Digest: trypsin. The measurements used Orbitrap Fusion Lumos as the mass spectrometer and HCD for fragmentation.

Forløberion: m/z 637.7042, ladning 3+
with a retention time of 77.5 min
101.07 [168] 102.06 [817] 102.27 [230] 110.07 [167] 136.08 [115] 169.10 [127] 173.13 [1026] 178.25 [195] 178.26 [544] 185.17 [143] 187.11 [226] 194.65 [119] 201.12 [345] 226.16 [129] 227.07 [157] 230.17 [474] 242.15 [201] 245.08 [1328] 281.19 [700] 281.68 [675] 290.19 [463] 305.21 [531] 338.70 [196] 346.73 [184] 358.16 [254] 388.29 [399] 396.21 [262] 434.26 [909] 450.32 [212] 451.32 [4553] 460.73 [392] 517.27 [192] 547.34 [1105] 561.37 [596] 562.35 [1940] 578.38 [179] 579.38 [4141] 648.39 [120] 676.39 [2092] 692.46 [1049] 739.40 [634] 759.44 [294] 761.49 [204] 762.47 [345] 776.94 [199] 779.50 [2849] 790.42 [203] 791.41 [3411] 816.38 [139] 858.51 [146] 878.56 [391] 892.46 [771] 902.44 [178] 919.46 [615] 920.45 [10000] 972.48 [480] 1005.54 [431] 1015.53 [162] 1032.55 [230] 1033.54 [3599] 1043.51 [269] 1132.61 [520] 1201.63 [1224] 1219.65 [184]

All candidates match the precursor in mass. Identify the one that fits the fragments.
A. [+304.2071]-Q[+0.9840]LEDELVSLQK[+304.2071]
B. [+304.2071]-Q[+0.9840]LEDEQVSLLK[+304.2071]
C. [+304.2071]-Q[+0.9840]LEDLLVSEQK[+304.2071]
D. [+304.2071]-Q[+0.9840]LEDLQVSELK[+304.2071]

A
b and y ions matched in the spectrum: 16 for A, 7 for B, 8 for C and 7 for D.

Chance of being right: 0.99
Peaks accounted for: 101.07 Q immonium | 102.06 E immonium | 169.10 VS-18 internal | 173.13 SL-28 internal | 187.11 VS internal | 201.12 SL internal | 226.16 y1(2+) | 227.07 ED-18 internal | 242.15 LQ internal | 245.08 ED internal | 281.68 y2-17(2+) | 290.19 y2(2+) | 305.21 whole tag | 346.73 y3(2+) | 358.16 LED internal | 434.26 b1 | 451.32 y1 | 547.34 b2 | 561.37 y2-18 | 562.35 y2-17 | 579.38 y2 | 648.39 a3 | 676.39 b3 | 692.46 y3 | 761.49 y4-18 | 762.47 y4-17 | 779.50 y4 | 791.41 b4 | 878.56 y5 | 892.46 a5 | 902.44 b5-18 | 920.45 b5 | 1005.54 a6 | 1015.53 b6-18 | 1033.54 b6 | 1132.61 b7 | 1201.63 b8-18 | 1219.65 b8